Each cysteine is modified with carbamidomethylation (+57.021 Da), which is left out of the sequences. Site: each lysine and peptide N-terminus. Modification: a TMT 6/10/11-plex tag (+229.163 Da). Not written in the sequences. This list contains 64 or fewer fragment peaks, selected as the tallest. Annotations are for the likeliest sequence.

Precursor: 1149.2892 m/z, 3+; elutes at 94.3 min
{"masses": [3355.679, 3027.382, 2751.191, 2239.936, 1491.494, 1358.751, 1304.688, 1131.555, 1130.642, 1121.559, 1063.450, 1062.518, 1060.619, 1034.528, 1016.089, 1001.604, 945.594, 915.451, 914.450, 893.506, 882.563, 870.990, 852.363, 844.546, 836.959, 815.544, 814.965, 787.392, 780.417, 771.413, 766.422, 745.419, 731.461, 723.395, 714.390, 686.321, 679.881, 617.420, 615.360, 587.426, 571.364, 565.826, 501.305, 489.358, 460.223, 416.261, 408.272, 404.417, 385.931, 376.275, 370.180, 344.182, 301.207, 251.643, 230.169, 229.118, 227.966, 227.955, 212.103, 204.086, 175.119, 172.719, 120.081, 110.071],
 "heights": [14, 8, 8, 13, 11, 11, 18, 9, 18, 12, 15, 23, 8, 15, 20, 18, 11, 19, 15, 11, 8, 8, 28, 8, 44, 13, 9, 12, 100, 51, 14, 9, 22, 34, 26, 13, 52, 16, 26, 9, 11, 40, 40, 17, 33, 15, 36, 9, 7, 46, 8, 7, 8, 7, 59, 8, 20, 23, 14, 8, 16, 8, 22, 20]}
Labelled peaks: 229.118 [internal-LD] | 230.169 [intact tag] | 376.275 [y1] | 408.272 [b3++] | 489.358 [y2] | 501.305 [b5++] | 565.826 [b6++] | 587.426 [b1] | 615.360 [b7++] | 617.420 [y3] | 679.881 [b8++] | 714.390 [b9-H2O++] | 723.395 [b9++] | 731.461 [y4] | 771.413 [b10-H2O++] | 780.417 [b10++] | 815.544 [b3] | 836.959 [b11++] | 844.546 [y5] | 893.506 [b12++] | 945.594 [y6] | 1001.604 [b5] | 1060.619 [y7] | 1130.642 [b6] | 1304.688 [y9] | 1358.751 [b8]
Sequences that fit:
1. KLDADEVESNLLENLDEDTLNQIK, confident
PTMs: only the fixed ones | Calculated monoisotopic mass: 3444.8444 Da | Matched intensity: 59% | Backbone bonds with an ion: 18 of 23 | Protein match: Borealin (borr, Q9VLD6) | Taxon: Drosophila melanogaster

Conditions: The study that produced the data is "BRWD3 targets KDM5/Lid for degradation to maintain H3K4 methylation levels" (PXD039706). Species of origin: Drosophila melanogaster. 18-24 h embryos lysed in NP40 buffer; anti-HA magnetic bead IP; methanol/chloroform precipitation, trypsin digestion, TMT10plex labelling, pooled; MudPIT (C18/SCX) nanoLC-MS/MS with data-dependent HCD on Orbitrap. Recorded for this sample: material: embryos; time: 18-24 h after egg laying; extract: anti-HA immunoprecipitation; mixed conditions: BRWD3-HA IP and Oregon-R control IP, 3 replicates each. Digested with trypsin. Note that the data were acquired on Orbitrap Fusion with HCD fragmentation.